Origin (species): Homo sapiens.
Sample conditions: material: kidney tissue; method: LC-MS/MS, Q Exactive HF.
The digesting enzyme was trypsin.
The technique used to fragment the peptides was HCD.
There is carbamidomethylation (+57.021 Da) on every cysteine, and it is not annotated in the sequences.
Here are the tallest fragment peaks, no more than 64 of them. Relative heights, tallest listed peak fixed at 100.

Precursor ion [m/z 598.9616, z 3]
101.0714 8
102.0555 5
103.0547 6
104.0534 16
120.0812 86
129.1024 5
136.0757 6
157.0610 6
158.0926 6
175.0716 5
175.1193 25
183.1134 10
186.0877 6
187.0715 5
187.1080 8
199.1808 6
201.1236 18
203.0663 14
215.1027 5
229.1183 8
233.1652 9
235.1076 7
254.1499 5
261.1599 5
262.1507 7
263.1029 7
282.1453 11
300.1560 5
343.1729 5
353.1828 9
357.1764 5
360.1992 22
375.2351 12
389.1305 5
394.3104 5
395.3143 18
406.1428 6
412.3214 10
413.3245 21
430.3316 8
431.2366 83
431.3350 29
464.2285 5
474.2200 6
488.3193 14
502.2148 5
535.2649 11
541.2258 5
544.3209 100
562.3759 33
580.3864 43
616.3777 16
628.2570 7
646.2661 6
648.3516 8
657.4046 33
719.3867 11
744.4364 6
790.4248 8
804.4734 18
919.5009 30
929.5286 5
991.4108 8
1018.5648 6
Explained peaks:
544.3209  y5
120.0812  F immonium
431.2366  y4
657.4046  y6
919.5009  y8
175.1193  y1
360.1992  y3
804.4734  y7
104.0534  M immonium
203.0663  b2
282.1453  internal-EGL-H2O
233.1652  internal-FL-CO
187.1080  internal-VD-CO
991.4108  b10
263.1029  internal-DF
628.2570  b7-H2O
235.1076  internal-DF-CO
1018.5648  y9
158.0926  y1-NH3
646.2661  b7
186.0877  internal-AN
474.2200  a5
300.1560  internal-EGL
215.1027  internal-VD
187.0715  internal-EG
389.1305  b4
175.0716  a2
541.2258  b6-H2O
343.1729  y3-NH3
261.1599  internal-FL
102.0555  E immonium
502.2148  b5
357.1764  internal-EGLG
Proposed peptide: SDEGLGSMVDFLLANAR, probability 0.99
Elemental formula: C76H123N21O27S | Calculated monoisotopic mass: 1793.8618 Da | Error: +0.7 ppm | Order taken from the database: S1-D2, E3-G4, G6-S7, N15-A16